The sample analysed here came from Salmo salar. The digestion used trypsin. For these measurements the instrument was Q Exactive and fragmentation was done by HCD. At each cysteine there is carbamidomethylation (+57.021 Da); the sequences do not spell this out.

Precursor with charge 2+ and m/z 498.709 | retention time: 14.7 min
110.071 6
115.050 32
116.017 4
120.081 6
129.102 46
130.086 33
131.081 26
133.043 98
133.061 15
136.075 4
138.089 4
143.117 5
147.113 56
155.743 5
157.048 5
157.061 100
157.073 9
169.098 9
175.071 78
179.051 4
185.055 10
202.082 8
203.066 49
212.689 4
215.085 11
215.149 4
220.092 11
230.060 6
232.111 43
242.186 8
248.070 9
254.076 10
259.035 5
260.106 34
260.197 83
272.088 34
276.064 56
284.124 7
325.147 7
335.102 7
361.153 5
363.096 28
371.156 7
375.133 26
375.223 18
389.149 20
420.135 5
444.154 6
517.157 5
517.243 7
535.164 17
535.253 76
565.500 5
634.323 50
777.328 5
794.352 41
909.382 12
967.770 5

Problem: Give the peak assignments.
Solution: 129.102 -> y1-H2O | 130.086 -> y1-NH3 | 133.043 -> C(cam) immonium | 147.113 -> y1 | 175.071 -> a2 | 185.055 -> b2-H2O | 203.066 -> b2 | 232.111 -> int. CV-CO | 242.186 -> y2-H2O | 248.070 -> int. DC-CO | 260.106 -> int. CV | 260.197 -> y2 | 276.064 -> int. DC | 335.102 -> a3 | 363.096 -> b3 | 375.133 -> int. DCV | 375.223 -> y3 | 389.149 -> int. CDL | 420.135 -> int. CVC | 444.154 -> b4-H2O | 517.243 -> y4-H2O | 535.164 -> int. DCVC | 535.253 -> y4 | 634.323 -> y5 | 777.328 -> y6-NH3 | 794.352 -> y6 | 909.382 -> y7

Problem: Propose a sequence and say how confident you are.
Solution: {"SDCVCDLK": 0.99}

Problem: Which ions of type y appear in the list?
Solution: y1, y2, y3, y4, y5, y6 and y7.

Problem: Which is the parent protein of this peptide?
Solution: Olfactomedin-4 (LOC106573648, A0A1S3MMF4), residues 24 to 31.

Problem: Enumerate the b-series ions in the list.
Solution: b2 and b3.